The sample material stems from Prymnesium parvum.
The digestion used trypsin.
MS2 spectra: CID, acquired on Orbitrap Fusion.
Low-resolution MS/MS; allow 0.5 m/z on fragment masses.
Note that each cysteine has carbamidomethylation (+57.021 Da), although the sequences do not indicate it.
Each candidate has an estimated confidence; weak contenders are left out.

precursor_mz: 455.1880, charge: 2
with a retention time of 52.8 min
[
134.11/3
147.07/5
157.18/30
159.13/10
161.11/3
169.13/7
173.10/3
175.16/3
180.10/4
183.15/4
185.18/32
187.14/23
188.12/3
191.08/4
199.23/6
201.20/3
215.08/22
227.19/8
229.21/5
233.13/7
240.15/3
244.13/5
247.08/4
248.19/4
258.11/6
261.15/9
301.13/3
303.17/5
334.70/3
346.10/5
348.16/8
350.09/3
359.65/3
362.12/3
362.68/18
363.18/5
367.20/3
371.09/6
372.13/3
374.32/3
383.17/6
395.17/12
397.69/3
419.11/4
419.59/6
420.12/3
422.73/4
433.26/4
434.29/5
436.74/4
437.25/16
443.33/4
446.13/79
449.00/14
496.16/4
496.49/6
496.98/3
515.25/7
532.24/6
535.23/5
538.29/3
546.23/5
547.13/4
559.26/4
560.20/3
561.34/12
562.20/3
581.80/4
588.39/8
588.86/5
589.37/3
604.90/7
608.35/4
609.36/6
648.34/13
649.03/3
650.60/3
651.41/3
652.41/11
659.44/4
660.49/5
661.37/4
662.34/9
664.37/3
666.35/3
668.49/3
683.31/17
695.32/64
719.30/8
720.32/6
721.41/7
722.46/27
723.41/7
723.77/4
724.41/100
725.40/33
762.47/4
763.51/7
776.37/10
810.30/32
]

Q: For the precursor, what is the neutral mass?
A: Evaluating 2 × (m/z − 1.00728) gives 908.361 Da.

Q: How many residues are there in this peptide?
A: Residue count: 8.

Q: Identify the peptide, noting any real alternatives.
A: VDYHFGGD
Certainty: 0.99

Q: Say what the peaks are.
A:
134.11  y_1
173.10  y_2-H2O
187.14  a_2
191.08  y_2
215.08  b_2
395.17  y_4
446.13  p-H2O++
515.25  b_4
532.24  y_5
662.34  b_5
695.32  y_6
719.30  b_6
776.37  b_7
810.30  y_7

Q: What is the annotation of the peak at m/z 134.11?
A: At m/z 134.11: y_1, corresponding to the last residue (D), charge 1+.

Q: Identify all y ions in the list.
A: y1, y2, y4, y5, y6 and y7.

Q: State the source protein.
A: Transmembrane protein 231 (AB1Y20_000009, A0AB34K7R5), residues 248 to 255.